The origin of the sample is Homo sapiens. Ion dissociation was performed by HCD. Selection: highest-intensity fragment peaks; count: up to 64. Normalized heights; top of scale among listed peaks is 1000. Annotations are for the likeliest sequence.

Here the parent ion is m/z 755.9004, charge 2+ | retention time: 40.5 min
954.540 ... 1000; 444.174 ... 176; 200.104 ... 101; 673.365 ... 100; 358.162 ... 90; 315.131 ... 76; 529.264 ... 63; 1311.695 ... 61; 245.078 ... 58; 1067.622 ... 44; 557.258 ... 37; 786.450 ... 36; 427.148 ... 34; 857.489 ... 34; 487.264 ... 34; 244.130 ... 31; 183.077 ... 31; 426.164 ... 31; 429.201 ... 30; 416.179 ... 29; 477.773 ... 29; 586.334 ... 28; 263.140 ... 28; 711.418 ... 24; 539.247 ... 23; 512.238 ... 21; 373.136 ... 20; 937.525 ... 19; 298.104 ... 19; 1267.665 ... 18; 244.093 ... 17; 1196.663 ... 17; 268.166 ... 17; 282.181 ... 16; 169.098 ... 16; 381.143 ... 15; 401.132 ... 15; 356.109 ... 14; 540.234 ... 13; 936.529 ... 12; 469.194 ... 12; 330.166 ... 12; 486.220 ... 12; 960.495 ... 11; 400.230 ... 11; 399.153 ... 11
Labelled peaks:
- 169.098: internal PA
- 183.077: b2-NH3
- 200.104: b2
- 244.093: internal QD
- 244.130: y2
- 245.078: internal DE
- 282.181: internal IPA
- 298.104: b3-NH3
- 315.131: b3
- 358.162: internal DEI
- 373.136: internal QDE
- 400.230: y3
- 416.179: a4
- 426.164: b4-H2O
- 427.148: b4-NH3
- 444.174: b4
- 477.773: y9²⁺
- 486.220: internal QDEI
- 487.264: y4
- 529.264: a5
- 539.247: b5-H2O
- 540.234: b5-NH3
- 557.258: b5
- 586.334: y5
- 673.365: y6
- 786.450: y7
- 857.489: y8
- 936.529: y9-H2O
- 954.540: y9
- 1067.622: y10
- 1196.663: y11
- 1267.665: b12
- 1311.695: y12
Best match: AQDEIPALSVSRPQ (99%)
Modified residues: none
Formula: C64H107N19O23
Monoisotopic mass: 1509.7787 Da
Precursor mass error: +5.0 ppm
Matched intensity: 91%
From protein: 26S proteasome regulatory subunit 6B (PSMC4, P43686)
Position in protein: 11-24
Residues whose order the peaks leave open: A1-Q2, P13-Q14